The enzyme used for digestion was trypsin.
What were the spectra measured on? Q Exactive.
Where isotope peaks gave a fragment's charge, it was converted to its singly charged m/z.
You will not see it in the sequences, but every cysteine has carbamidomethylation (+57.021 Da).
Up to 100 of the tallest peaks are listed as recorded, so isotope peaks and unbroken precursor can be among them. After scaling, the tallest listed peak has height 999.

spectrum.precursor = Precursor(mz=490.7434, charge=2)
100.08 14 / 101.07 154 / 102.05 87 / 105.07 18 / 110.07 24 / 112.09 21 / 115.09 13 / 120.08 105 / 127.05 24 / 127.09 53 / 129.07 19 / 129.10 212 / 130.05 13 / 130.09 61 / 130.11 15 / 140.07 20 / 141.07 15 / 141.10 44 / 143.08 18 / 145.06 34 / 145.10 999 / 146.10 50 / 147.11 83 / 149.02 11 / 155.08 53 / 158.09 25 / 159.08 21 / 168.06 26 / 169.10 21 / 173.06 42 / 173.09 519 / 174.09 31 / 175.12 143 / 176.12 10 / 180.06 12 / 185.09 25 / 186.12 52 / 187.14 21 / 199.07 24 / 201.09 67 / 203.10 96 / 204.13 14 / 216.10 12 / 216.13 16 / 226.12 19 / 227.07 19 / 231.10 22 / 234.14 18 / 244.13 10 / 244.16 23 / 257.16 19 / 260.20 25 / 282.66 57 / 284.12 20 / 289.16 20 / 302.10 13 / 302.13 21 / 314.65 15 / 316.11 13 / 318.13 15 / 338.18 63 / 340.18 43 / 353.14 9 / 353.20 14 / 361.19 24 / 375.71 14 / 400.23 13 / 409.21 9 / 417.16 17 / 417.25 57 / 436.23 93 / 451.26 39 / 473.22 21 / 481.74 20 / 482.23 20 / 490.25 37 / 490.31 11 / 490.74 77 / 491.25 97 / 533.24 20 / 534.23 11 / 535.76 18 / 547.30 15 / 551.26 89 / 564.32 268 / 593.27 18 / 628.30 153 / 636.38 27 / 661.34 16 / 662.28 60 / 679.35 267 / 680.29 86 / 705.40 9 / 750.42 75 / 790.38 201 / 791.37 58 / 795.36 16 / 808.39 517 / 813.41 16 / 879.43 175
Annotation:
y(1) +K	147.11
y(3) +NR	417.25
y(4) +F	564.32
y(4)++	282.66
y(5) +D	679.35
y(5)++	340.18
y(6) +E	808.39
y(7) +A	879.43
b(2) +TA	173.09
b(3) +E	302.13
b(4) +D	417.16
y(1)-H2O	129.10
y(1)-NH3	130.09
y(3)-NH3	400.23
y(4)-NH3	547.30
y(5)-H2O	661.34
y(6)-H2O	790.38
b(2)-H2O	155.08
b(3)-H2O	284.12
a(2)	145.10
parent-H2O++	481.74
parent-NH3++	482.23
parent++	490.74
internal-AE	201.09
internal-AED	316.11
internal-DFNR	533.24
immonium E	102.05
immonium R-NH3	112.09
immonium F	120.08
y(1)-H2O M+1	130.11
a(2) M+1	146.10
b(2) M+1	174.09
Candidate: TAEDFNRK
ID confidence: very high, 99%
Other contenders: none found
Mods: none | Formula: C41H65N13O15 | Theoretical neutral mass: 979.4723 Da | Neutral mass: 979.472 Da | Residues the ladder does not order: N6-R7